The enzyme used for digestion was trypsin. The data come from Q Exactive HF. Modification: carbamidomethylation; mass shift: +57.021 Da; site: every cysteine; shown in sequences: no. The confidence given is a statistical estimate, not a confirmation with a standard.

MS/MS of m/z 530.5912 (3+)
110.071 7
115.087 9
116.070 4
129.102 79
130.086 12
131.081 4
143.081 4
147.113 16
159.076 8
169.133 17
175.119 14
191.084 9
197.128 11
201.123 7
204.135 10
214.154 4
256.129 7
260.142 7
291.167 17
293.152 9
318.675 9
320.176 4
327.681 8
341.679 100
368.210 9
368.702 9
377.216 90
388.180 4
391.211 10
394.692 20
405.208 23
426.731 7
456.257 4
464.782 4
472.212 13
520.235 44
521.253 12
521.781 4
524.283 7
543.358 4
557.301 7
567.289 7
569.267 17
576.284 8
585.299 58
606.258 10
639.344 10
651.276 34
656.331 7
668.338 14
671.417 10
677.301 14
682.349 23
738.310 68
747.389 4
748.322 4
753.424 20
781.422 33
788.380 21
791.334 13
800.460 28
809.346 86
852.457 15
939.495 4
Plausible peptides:
  IGREEPVASMDNSGK (50%)
  LGREEPVASMDNSGK (50%)
Precursor neutral mass: 1588.752 Da
Assignments under the best match: 341.679 (b6++), 809.346 (y8), 129.102 (y1-H2O), 738.310 (y7), 585.299 (b5), 520.235 (y5), 651.276 (y6), 781.422 (b7), 405.208 (y4), 682.349 (b6), 753.424 (a7), 291.167 (y3), 169.133 (internal PV-CO), 147.113 (y1), 852.457 (b8), 791.334 (y8-H2O), 472.212 (internal GREE), 130.086 (y1-NH3), 197.128 (internal PV), 204.135 (y2), 391.211 (b7++), 293.152 (b5++), 159.076 (internal AS), 557.301 (a5), 426.731 (b8++), 567.289 (b5-H2O), 388.180 (y4-NH3), 131.081 (internal AS-CO), 456.257 (b4), 939.495 (b9)